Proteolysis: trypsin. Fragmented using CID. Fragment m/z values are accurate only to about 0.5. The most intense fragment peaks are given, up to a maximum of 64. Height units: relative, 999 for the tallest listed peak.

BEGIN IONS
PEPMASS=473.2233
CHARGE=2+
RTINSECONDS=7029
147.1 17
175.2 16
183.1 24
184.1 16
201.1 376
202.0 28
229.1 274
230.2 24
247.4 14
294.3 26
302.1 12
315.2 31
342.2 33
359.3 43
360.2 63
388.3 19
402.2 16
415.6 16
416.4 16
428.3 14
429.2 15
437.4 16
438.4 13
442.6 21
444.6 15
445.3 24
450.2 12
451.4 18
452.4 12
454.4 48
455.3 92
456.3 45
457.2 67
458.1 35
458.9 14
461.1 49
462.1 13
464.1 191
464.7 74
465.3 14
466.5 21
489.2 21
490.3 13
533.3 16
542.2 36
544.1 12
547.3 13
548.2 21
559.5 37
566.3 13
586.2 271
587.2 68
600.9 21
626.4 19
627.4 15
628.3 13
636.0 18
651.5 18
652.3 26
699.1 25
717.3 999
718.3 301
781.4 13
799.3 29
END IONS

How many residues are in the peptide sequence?
Its length is 7 residues.

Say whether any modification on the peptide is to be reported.
No, none.

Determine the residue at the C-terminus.
Lysine, written K.

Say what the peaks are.
294.3 y2; 457.2 y3; 586.2 y4; 717.3 y5; 359.3 y5^2+; 229.1 b2; 360.2 b3; 489.2 b4; 652.3 b5; 799.3 b6; 342.2 b3-H2O; 201.1 a2; 464.1 precursor-H2O^2+; 587.2 y4 isotope; 718.3 y5 isotope

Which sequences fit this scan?
DLMEYFK 0.99

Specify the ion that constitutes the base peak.
What appears at m/z 717.3 is y5, namely the last 5 residues (MEYFK), charge 1+.